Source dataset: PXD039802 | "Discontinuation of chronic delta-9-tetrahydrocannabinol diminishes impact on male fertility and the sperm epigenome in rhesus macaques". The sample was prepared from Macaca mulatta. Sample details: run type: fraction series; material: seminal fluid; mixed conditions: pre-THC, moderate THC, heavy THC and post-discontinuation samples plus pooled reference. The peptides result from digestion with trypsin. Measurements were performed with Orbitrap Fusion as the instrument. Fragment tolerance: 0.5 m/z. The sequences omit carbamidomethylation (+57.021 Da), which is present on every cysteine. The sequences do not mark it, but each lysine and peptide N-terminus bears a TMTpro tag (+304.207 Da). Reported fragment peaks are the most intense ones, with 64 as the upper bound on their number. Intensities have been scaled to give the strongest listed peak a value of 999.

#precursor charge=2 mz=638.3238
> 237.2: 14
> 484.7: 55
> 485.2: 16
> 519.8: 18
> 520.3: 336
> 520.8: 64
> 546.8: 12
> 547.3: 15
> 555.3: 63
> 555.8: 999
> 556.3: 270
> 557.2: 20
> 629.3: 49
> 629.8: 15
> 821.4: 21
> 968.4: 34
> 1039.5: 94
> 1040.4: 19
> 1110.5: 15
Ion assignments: 237.2 y2; 629.3 parent-H2O^2; 821.4 b5; 968.4 b6; 1039.5 b7; 1040.4 b7 iso1; 1110.5 b8
Assignment: GVMDNFAAF [90%]
PTMs: only the fixed ones | Molecular formula: C52[13C]7H87N11[15N]2O16S | Error: +3.2 ppm | Explained intensity: 11% | Cleavages seen: 4 of 8 | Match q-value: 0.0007 | Specificity: one end was not made by the enzyme | Residues the ladder does not order: G1-N5